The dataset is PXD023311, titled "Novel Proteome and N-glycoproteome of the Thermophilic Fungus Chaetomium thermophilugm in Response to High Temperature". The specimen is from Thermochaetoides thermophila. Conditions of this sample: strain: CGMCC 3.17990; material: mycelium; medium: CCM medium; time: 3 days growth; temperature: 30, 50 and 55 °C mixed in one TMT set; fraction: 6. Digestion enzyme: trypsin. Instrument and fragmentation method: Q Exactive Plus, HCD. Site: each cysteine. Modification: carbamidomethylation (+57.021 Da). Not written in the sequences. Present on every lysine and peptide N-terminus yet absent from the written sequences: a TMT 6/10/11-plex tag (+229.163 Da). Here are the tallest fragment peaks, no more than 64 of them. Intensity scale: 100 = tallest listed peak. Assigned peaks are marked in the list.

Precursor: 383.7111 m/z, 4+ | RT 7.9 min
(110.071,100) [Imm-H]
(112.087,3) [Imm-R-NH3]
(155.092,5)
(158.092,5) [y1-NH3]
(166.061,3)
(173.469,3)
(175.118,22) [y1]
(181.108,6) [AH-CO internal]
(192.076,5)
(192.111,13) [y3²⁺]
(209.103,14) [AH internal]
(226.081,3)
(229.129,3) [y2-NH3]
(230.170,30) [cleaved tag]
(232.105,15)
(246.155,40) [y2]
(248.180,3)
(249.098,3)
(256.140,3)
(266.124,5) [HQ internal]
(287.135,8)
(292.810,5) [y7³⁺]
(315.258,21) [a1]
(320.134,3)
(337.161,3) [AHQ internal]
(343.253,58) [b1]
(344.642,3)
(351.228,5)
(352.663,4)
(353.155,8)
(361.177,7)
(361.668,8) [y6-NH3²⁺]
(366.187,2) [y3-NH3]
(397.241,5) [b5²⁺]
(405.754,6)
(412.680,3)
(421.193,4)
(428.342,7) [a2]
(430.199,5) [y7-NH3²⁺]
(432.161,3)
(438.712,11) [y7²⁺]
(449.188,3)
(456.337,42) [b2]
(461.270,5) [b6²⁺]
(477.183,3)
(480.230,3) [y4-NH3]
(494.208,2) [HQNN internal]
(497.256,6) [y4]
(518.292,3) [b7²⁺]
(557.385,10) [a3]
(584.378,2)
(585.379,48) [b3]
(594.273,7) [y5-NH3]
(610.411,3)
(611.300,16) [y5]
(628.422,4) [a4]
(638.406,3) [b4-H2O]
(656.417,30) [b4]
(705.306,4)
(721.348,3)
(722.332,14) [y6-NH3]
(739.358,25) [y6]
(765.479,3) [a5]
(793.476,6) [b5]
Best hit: LLEAHQNNHAR (near certain)
Modifications: only the fixed ones
Molecular formula: C62[13C]4H107N22[15N]O19
Explained intensity: 84%
Bonds covered: 10 of 10
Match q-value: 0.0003
Source protein: Mediator of RNA polymerase II transcription subunit 4 (MED4, G0S7Z4)
Measured neutral mass: 1530.815 Da
Order taken from the database: none